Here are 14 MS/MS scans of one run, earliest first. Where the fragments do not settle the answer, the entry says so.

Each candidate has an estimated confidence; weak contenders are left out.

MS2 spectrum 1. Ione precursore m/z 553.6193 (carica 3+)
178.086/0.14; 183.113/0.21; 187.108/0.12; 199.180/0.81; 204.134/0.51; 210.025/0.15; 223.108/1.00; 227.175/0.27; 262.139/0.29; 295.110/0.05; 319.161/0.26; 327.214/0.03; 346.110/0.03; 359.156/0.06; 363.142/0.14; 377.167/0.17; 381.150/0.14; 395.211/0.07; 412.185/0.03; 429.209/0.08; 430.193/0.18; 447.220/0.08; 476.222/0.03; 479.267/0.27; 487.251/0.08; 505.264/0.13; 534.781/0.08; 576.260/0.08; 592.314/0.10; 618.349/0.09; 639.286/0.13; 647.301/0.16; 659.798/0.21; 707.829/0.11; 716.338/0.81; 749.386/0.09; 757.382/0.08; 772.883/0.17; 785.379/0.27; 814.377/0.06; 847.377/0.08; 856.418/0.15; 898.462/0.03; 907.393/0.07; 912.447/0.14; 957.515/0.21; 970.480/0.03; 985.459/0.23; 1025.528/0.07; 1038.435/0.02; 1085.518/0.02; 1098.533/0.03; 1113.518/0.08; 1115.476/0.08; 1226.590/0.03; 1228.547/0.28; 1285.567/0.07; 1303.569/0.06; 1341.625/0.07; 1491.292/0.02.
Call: LLIGREEAEAEQDGK with an M+1 precursor
Est. probability: 99%
Chemical formula: C69H116N20O27; Monoisotopic mass: 1656.8319 Da; Intensity explained: 41%; Protein: NAD(P)(+)--arginine ADP-ribosyltransferase (LOC106602776, A0A1S3RFN6)
Fragment ions: y2 at 204.134, y3 at 319.161, y4 at 447.220, y5 at 576.260, y6 at 647.301, y8 at 847.377, y12^2 at 659.798, y13^2 at 716.338, y14^2 at 772.883, b2 at 227.175, y2-NH3 at 187.108, y4-H2O at 429.209, y4-NH3 at 430.193, y13-NH3^2 at 707.829, a2 at 199.180, IGR internal at 327.214

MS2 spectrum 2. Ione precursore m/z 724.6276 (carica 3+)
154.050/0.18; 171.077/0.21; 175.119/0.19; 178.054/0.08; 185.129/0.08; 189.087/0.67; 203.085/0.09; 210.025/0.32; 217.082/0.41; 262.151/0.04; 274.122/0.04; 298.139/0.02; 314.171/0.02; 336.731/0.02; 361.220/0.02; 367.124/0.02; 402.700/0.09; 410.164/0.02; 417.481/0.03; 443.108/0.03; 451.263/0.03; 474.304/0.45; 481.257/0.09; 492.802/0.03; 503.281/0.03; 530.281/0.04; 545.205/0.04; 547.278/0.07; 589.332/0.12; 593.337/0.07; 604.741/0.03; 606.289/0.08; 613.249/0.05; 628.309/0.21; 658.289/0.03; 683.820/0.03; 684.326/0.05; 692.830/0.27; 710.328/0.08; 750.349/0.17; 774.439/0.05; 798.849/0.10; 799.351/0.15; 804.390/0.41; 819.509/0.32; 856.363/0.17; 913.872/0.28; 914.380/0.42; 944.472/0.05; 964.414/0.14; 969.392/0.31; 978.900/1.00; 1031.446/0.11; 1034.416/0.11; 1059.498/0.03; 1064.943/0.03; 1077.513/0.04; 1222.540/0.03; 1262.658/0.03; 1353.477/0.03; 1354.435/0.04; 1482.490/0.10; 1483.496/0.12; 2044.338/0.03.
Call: SEEDDD[-18.0106]DEYMRSEDIVSR
Est. probability: 85%
Not ruled out: none of these - 15%
Chemical formula: C86H130N24O40S; Monoisotopic mass: 2170.8597 Da; Intensity explained: 50%
Fragment ions: y1 at 175.119, y2 at 262.151, y3 at 361.220, y4 at 474.304, y5 at 589.332, y8^2 at 481.257, y10^2 at 628.309, y11^2 at 692.830, y12^2 at 750.349, y13^2 at 798.849, y14^2 at 856.363, y15^2 at 913.872, b2 at 217.082, y8-NH3 at 944.472, y11-H2O^2 at 683.820, y16-H2O^2 at 969.392, y17-NH3^2 at 1034.416, a2 at 189.087, DDD[-18.0106]D internal at 443.108, y11-H2O^2 13C at 684.326, y13^2 13C at 799.351, y15^2 13C at 914.380

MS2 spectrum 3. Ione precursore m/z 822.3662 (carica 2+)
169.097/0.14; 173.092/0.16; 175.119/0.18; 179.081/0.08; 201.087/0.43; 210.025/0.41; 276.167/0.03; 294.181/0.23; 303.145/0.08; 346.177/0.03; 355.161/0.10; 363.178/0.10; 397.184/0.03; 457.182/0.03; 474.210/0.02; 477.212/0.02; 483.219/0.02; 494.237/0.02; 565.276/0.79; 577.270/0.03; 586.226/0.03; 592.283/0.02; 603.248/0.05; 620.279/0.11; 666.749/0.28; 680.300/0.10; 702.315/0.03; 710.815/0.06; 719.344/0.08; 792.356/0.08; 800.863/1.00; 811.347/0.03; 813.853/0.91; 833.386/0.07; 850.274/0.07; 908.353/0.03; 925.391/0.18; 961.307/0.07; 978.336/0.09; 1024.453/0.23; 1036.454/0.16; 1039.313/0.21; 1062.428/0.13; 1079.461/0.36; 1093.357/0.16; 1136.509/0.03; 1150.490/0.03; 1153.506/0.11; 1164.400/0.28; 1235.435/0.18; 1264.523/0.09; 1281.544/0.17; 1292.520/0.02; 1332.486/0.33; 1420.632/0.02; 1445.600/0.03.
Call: [+43.0058]-YRQEVNMDAMSTR
Est. probability: 90%
Chemical formula: C65H106N22O24S2; Monoisotopic mass: 1642.7192 Da; Intensity explained: 47%
Fragment ions: y1 at 175.119, y2 at 276.167, y4 at 494.237, y5 at 565.276, y6 at 680.300, y7 at 811.347, y8 at 925.391, y9 at 1024.453, y10 at 1153.506, b2 at 363.178, b4 at 620.279, b5 at 719.344, b6 at 833.386, b8 at 1079.461, b9 at 1150.490, b10 at 1281.544, y3-NH3 at 346.177, y4-NH3 at 477.212, y8-NH3 at 908.353, y12-NH3 at 1420.632, y12-NH3^2 at 710.815, b3-NH3 at 474.210, b4-NH3 at 603.248, b5-NH3 at 702.315, b8-NH3 at 1062.428, b10-NH3 at 1264.523, a1 at 179.081, a4 at 592.283, p-NH3^2 at 813.853

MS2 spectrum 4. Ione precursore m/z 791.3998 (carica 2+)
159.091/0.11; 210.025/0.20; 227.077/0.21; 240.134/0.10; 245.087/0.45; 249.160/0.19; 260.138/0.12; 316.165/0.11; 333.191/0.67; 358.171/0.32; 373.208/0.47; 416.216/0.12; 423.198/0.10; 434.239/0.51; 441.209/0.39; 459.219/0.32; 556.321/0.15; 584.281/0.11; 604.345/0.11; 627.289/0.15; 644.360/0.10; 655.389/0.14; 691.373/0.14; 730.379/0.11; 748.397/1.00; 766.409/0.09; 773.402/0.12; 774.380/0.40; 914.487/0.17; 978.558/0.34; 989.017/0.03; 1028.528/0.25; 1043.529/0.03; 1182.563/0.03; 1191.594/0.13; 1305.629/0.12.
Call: LYNYNC[+57.0215]VVRPAAAA
Est. probability: 90%
Chemical formula: C70H108N20O20S; Monoisotopic mass: 1580.7769 Da; Intensity explained: 14%; Protein: Fetuin B (fetub, A0A1S3KK24)
Fragment ions: y6 at 556.321, y7 at 655.389, y9 at 914.487, y10 at 1028.528, y11 at 1191.594, y12 at 1305.629, b9 at 1182.563, a2 at 249.160

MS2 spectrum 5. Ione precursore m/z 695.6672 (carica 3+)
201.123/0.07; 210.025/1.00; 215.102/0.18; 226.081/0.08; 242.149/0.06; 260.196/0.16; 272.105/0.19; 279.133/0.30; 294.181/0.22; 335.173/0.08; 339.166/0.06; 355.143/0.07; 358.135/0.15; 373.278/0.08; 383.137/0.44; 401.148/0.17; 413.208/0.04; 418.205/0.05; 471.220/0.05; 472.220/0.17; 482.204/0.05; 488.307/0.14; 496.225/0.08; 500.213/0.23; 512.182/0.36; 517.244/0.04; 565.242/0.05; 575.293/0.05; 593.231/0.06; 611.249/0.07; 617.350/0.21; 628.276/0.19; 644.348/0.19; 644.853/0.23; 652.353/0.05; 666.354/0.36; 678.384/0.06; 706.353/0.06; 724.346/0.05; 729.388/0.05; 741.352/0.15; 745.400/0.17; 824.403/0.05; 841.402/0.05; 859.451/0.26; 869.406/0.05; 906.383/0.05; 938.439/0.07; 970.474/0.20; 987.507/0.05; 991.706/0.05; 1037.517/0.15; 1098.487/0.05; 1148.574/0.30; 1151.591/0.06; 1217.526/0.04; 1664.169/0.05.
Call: C[+39.9949]KEVQLQNDQNQEDLLK
Est. probability: 75%
Not ruled out: none of these - 25%
Fragment ions: y2 at 260.196, y3 at 373.278, y4 at 488.307, y5 at 617.350, y6 at 745.400, y7 at 859.451, y8 at 987.507, b2 at 272.105, b3 at 401.148, b4 at 500.213, b5 at 628.276, b6 at 741.352, b7 at 869.406, b9 at 1098.487, y8-NH3 at 970.474, b3-H2O at 383.137, b4-H2O at 482.204, b5-NH3 at 611.249, a4 at 472.220, QND internal at 358.135, LQND internal at 471.220

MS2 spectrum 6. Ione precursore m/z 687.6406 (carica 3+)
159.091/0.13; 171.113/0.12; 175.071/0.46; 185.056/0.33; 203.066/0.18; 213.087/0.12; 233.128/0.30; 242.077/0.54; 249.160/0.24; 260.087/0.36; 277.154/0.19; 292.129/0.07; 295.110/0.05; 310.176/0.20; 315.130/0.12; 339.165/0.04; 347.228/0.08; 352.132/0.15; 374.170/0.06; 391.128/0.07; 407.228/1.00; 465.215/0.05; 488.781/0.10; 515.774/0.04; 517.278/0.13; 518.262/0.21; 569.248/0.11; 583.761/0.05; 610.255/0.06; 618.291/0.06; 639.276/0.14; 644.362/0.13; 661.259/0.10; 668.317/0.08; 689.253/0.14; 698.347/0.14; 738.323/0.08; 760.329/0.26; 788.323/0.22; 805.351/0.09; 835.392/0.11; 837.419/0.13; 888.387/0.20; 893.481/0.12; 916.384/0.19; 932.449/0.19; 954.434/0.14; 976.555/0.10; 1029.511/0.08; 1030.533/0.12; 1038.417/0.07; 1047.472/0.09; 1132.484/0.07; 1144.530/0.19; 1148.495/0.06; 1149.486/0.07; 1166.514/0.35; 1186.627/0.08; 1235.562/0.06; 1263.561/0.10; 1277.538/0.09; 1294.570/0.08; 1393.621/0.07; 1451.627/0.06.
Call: none found

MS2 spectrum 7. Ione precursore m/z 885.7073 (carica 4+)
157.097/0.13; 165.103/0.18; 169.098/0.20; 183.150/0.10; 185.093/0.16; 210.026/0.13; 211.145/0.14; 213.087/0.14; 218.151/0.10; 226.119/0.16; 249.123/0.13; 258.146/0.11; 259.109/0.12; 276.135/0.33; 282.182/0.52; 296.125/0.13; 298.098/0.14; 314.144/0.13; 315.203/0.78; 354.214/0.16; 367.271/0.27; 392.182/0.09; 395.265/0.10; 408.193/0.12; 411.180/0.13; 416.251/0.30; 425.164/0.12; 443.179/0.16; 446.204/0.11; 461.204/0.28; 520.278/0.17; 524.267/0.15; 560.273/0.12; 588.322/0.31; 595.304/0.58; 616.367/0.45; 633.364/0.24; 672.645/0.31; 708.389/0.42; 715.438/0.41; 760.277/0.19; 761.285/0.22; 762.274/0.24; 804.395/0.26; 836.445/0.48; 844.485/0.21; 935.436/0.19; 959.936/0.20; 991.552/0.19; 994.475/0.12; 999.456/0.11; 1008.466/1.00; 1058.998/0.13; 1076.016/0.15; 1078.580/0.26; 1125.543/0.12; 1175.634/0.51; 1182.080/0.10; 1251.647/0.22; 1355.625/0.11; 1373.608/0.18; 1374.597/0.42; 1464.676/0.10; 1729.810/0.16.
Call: FQSTPQ[+0.9840]KTFSSDFEVKEYVLPSFEVSLTPAK with an M+2 precursor
Est. probability: 85%
Not ruled out: none of these - 15%
Chemical formula: C164H245N35O52; Monoisotopic mass: 3536.7603 Da; Intensity explained: 36%
Fragment ions: y2 at 218.151, y3 at 315.203, y4 at 416.251, y6 at 616.367, y7 at 715.438, y8 at 844.485, y9 at 991.552, y10 at 1078.580, y11 at 1175.634, y11^2 at 588.322, b2 at 276.135, b12 at 1355.625, b17^2 at 994.475, b18^2 at 1076.016, b19^2 at 1125.543, b20^2 at 1182.080, b2-NH3 at 259.109, b4-H2O at 446.204, EYV internal at 392.182, PSFE internal at 461.204, VKEY internal at 520.278, PSFEV internal at 560.273

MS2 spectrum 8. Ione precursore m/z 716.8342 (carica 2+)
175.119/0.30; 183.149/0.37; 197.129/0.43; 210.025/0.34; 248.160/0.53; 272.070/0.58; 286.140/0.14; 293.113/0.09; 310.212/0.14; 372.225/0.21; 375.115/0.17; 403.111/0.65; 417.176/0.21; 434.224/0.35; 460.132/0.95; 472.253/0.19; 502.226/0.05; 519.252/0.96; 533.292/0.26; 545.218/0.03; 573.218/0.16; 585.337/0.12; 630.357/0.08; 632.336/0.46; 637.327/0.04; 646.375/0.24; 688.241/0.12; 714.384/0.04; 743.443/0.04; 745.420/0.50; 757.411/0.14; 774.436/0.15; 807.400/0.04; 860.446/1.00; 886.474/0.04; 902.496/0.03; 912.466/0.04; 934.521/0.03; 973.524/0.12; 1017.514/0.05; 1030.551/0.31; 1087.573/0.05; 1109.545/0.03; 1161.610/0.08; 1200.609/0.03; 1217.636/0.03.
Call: C[+57.0215]Q[-17.0265]MGLDLLGSAER
Est. probability: 75%
Not ruled out: none of these - 25%
Fragment ions: y1 at 175.119, y5 at 519.252, y6 at 632.336, y7 at 745.420, y8 at 860.446, y9 at 973.524, y10 at 1030.551, b2 at 272.070, b3 at 403.111, b4 at 460.132, b5 at 573.218, b6 at 688.241, y5-NH3 at 502.226, a3 at 375.115, a5 at 545.218, GLD internal at 286.140

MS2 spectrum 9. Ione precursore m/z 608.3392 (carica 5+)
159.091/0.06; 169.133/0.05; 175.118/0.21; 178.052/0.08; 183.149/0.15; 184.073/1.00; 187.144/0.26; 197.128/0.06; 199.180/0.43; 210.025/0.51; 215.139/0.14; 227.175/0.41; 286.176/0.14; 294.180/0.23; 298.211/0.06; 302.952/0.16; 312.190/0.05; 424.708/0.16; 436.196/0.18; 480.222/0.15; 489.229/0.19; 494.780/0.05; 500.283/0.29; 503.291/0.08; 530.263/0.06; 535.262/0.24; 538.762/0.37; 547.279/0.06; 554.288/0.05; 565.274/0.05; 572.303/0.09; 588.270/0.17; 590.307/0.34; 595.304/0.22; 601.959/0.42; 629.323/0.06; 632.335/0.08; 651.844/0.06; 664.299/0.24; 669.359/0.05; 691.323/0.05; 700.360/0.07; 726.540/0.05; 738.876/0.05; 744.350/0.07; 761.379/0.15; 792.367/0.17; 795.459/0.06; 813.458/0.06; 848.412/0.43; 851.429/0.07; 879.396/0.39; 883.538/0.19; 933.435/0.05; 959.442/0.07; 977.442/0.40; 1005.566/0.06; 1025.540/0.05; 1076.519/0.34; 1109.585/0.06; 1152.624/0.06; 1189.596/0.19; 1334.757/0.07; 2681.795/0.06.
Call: ILTLAVEHQFVTPLTALLVESEEAKER with an M+1 precursor
Est. probability: 90%
Chemical formula: C137H226N34O43; Monoisotopic mass: 3035.6543 Da; Intensity explained: 43%
Fragment ions: y1 at 175.118, y4 at 503.291, y5 at 632.335, y6 at 761.379, y7 at 848.412, y7^2 at 424.708, y8 at 977.442, y8^2 at 489.229, y9 at 1076.519, y9^2 at 538.762, y10 at 1189.596, y10^2 at 595.304, y11^2 at 651.844, b2 at 227.175, b9 at 1005.566, b10 at 1152.624, y6-NH3 at 744.350, y8-H2O at 959.442, y8-H2O^2 at 480.222, b9-NH3^2 at 494.780, b12-H2O at 1334.757, a2 at 199.180, TLA internal at 286.176, TPL-H2O internal at 294.180, ALL internal at 298.211, TPL internal at 312.190

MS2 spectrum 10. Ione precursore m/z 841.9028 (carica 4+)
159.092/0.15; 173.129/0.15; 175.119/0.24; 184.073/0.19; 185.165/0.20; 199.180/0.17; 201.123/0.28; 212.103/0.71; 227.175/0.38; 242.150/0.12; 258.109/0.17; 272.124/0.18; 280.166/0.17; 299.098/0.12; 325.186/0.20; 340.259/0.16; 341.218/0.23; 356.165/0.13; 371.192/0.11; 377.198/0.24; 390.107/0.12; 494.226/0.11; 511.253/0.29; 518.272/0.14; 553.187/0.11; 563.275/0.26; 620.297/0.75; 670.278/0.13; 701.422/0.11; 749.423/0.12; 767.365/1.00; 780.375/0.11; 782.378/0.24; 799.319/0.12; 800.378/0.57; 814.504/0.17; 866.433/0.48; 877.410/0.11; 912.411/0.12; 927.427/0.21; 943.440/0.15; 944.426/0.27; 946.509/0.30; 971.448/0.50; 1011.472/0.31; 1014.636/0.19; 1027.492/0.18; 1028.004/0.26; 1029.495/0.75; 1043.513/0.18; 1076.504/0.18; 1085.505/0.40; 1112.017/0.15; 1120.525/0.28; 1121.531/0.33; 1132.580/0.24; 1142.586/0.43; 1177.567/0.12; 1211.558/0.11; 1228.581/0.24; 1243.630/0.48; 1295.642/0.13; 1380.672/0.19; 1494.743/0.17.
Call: VLQEGDSAPNIADLSTEENHTLYVFGWMAR with an M+1 precursor
Est. probability: 45%
Not ruled out: VLQEGDSAPNIADLSTEEN[+0.9840]HTLYVFGWMAR - 35%; none of these - 20%
A deamidated peptide is hard to tell from a heavier isotope of the unmodified one.
Fragment ions for the leading candidate: y1 at 175.119, y3 at 377.198, y4 at 563.275, y5 at 620.297, y6 at 767.365, y7 at 866.433, y8 at 1029.495, y9 at 1142.586, y10 at 1243.630, y12 at 1494.743, y15^2 at 927.427, y17^2 at 1027.492, y19^2 at 1120.525, b3 at 341.218, b8 at 800.378, b10 at 1011.472, y19-NH3^2 at 1112.017, a2 at 185.165, LS-CO internal at 173.129, LS internal at 201.123, PN internal at 212.103, LQ internal at 242.150, QE internal at 258.109, PNI internal at 325.186, LQE internal at 371.192, PNIAD internal at 511.253, immonium W at 159.092

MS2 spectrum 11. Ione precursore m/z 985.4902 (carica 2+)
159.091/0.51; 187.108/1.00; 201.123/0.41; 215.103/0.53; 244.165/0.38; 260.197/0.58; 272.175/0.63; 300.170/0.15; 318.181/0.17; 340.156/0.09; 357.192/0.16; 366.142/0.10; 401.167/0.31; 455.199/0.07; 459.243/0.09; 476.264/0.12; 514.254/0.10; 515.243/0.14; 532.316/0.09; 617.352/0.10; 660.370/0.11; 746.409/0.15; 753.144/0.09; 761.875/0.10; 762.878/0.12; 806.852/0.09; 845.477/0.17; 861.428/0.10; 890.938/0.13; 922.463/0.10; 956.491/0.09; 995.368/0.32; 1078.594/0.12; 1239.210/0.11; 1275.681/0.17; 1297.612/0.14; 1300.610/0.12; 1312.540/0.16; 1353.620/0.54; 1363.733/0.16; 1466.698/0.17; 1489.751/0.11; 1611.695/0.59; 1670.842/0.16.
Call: WLGFLGPVMSAEEGDVIK + a sodium ion in place of a proton (+21.982 Da) (site open)
Est. probability: 40%
Not ruled out: none of these - 60%
Fragment ions: y2 at 260.197, y13 at 1353.620, y14 at 1466.698, b2 at 300.170, b3 at 357.192, b5 at 617.352, b15 at 1611.695, a2 at 272.175, LGF internal at 318.181, EGDV internal at 401.167, immonium W at 159.091

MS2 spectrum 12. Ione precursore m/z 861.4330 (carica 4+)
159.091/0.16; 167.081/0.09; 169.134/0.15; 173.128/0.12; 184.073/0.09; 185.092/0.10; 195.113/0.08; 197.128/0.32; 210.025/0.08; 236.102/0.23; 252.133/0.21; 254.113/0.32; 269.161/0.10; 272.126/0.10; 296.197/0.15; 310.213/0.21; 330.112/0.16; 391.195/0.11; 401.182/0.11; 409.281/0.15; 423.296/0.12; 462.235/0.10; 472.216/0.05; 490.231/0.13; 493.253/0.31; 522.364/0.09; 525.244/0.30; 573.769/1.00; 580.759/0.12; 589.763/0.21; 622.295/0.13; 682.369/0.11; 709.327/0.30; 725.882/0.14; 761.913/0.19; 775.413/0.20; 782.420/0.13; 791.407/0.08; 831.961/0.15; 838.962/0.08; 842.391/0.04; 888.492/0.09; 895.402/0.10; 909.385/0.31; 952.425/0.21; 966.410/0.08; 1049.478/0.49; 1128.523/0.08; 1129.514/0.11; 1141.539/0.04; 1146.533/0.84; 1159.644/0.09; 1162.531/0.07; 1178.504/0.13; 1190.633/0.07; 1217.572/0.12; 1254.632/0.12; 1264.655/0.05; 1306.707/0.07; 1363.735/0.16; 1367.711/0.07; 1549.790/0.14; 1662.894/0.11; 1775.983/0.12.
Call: no confident match

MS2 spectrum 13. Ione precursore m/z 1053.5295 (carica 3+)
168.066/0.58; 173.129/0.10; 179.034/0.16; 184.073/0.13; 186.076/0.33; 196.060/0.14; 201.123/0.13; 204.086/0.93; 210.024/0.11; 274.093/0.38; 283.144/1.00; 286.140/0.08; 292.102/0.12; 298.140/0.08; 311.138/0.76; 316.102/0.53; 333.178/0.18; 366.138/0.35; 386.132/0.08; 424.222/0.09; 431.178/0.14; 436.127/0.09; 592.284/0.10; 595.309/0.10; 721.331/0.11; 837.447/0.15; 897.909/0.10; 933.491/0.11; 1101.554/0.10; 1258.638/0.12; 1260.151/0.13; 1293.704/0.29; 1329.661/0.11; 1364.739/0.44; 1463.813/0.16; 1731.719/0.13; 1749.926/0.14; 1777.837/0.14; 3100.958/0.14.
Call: FYLSEGFTVDFTNTAVAIETINKYVGEK with an M+2 precursor
Est. probability: 85%
Not ruled out: FYLSEGFTVDFTN[+0.9840]TAVAIETINKYVGEK with an M+1 precursor - 5%
A deamidated peptide is hard to tell from a heavier isotope of the unmodified one.
Chemical formula: C146H218N32O46; Monoisotopic mass: 3155.5703 Da; Intensity explained: 37%; Protein: Thyroxine-binding globulin (LOC106580072, A0A1S3NL72)
Fragment ions for the leading candidate: y3 at 333.178, y5 at 595.309, y7 at 837.447, y11 at 1293.704, y12 at 1364.739, y13 at 1463.813, y16 at 1749.926, b2 at 311.138, b3 at 424.222, a2 at 283.144, VGE internal at 286.140

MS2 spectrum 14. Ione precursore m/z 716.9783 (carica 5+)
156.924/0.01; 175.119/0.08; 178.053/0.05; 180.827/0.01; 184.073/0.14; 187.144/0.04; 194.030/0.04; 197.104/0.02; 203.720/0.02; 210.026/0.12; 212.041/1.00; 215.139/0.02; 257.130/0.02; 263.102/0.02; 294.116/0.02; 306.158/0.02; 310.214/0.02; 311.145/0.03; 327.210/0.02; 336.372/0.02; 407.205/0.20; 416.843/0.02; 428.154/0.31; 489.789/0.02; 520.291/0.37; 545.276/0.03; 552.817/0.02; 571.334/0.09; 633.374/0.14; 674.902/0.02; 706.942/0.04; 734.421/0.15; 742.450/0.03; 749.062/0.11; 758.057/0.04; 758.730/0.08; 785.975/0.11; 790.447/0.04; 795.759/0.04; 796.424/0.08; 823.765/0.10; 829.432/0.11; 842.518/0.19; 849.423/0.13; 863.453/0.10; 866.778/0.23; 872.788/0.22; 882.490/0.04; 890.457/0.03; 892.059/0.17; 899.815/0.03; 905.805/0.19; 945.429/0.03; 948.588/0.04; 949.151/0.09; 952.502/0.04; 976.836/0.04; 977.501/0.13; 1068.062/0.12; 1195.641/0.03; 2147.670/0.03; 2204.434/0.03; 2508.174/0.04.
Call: GRIPFYDQYGVIRDVIQNHLTEVMTLLTMR with an M+2 precursor
Est. probability: 95%
Chemical formula: C160H256N44O45S2; Monoisotopic mass: 3577.8538 Da; Intensity explained: 29%; Protein: GDH/6PGL endoplasmic bifunctional protein (LOC106582765, A0A1S3P282)
Fragment ions: y1 at 175.119, y2 at 306.158, y3 at 407.205, y4 at 520.291, y5 at 633.374, y6 at 734.421, b3 at 327.210, b5 at 571.334, b7 at 849.423, b15^2 at 890.457, b18^2 at 1068.062, b19^3 at 758.057, b20^3 at 795.759, b21^3 at 829.432, b24^3 at 949.151, b2-NH3 at 197.104

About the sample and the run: Sample origin: Salmo salar. Atlantic salmon were fed a fishmeal control diet or diets with soybean meal and/or Candida utilis yeast to study distal intestine responses and plasma proteome changes. Plasma from four fish per diet (fishmeal, soybean meal, soybean meal plus 200 g/kg C. utilis, fishmeal plus 200 g/kg C. utilis) was sampled after 30 days of feeding and analysed by label-free proteomics. The sample: material: blood plasma. The protease here was trypsin. Acquisition instrument: Q Exactive.